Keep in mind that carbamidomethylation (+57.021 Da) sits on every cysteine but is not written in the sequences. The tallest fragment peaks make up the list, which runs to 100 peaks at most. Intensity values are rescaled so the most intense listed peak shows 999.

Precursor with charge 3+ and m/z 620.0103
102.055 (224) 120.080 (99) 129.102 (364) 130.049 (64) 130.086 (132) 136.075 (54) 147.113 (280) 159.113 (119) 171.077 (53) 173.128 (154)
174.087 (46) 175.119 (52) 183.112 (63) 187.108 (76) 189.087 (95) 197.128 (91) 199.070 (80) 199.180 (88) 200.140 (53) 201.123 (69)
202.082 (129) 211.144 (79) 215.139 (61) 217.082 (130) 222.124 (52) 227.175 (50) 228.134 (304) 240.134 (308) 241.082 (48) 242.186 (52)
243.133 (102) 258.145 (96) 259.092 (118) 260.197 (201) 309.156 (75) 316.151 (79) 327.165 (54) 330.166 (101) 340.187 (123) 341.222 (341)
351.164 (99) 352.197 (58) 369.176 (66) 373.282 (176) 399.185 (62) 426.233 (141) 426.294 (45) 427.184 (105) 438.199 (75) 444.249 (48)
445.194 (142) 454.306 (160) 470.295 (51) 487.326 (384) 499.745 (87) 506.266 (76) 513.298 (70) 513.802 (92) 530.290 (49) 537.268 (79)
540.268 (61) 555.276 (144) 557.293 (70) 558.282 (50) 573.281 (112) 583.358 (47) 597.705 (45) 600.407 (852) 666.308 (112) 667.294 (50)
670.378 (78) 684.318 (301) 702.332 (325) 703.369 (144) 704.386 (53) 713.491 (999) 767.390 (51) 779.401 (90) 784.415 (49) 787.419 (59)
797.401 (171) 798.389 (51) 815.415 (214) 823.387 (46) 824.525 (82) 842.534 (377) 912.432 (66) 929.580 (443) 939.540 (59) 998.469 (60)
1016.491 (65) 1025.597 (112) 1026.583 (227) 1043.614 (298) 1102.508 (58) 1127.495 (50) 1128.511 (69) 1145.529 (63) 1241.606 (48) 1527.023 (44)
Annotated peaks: y6 = 713.491, y5 = 600.407, y8 = 929.580, y4 = 487.326, y7 = 842.534, y1-H2O = 129.102, b6 = 702.332, b2-H2O = 240.134, internal LN = 228.134, b6-H2O = 684.318, y9 = 1043.614, y1 = 147.113, y9-NH3 = 1026.583, a1 = 102.055, b7 = 815.415, y2 = 260.197, y3 = 373.282, b7-H2O = 797.401, internal LLNL = 454.306, b5-H2O = 555.276, internal SVEE = 445.194, b4-H2O = 426.233, y1-NH3 = 130.086, internal SE = 217.082, internal NS = 202.082, internal SV-CO = 159.113, internal EE = 259.092, b5 = 573.281, y9-H2O = 1025.597, internal EL = 243.133, internal SEL = 330.166, b2 = 258.145, internal SE-CO = 189.087, y9-NH3++ = 513.802, internal LL-CO = 199.180, b9-H2O++ = 499.745, y7-H2O = 824.525, internal SE-H2O = 199.070, internal SVE = 316.151, internal SV = 187.108, y9-H2O++ = 513.298, b10-NH3 = 1128.511, b8-NH3 = 912.432, b9 = 1016.491, b10 = 1145.529, internal EL-CO = 215.139, b9-H2O = 998.469, a7 = 787.419, b3-H2O = 327.165, internal LN-CO = 200.140, y2-H2O = 242.186, y4-NH3 = 470.295, b7-NH3 = 798.389, internal LL = 227.175, internal EE-H2O = 241.082, b4 = 444.249, b11-NH3 = 1241.606, internal NS-CO = 174.087
Sequence: EKSVEELNSELLNLLK 99%
Molecular formula: C81H140N20O29 | Cleavages seen: 13 of 15 | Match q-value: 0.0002 | From protein: Large ribosomal subunit protein uL29 (rpmC, Q9KNZ2) | Location: 8-23 | Residues whose order the peaks leave open: E1-K2, S3-V4

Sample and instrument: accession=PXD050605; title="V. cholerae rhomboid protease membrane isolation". Derived from Vibrio cholerae O1 biovar El Tor str. N16961. Conditions of this sample: strain: N16961; material: membrane fraction; fraction: gel band 10. Proteolysis was carried out with trypsin. What were the spectra measured on? Orbitrap Fusion Lumos.